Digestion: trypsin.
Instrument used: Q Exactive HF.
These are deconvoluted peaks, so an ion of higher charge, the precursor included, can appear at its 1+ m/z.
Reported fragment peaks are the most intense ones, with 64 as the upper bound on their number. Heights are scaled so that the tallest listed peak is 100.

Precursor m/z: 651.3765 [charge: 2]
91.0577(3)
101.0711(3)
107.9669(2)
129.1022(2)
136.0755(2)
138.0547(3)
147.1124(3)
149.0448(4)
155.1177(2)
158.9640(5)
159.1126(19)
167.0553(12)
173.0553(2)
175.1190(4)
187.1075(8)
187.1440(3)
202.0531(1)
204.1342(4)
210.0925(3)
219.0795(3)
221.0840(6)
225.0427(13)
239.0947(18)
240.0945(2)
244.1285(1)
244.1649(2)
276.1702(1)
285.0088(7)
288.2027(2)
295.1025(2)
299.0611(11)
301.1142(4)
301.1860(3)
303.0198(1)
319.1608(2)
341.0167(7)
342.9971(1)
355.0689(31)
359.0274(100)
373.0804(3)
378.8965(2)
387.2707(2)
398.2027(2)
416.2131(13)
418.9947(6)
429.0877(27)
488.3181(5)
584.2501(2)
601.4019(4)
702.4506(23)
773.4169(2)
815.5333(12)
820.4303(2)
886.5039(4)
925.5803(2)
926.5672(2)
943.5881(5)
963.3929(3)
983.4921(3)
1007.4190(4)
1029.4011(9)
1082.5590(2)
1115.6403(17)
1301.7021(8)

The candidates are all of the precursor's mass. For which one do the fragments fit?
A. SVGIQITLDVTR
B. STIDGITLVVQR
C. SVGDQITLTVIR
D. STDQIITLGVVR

Selected: C, SVGDQITLTVIR. Totals of matched b and y ions: 5 for A, 1 for B, 11 for C and 1 for D.

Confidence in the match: very high, 99%
Matched peaks: 101.0711 [Imm-Q], 159.1126 [a2], 175.1190 [y1], 187.1075 [b2], 244.1285 [b3], 288.2027 [y2], 301.1142 [int(GDQ)], 387.2707 [y3], 488.3181 [y4], 601.4019 [y5], 702.4506 [y6], 815.5333 [y7], 925.5803 [y8-18], 926.5672 [y8-17], 943.5881 [y8], 1115.6403 [y10]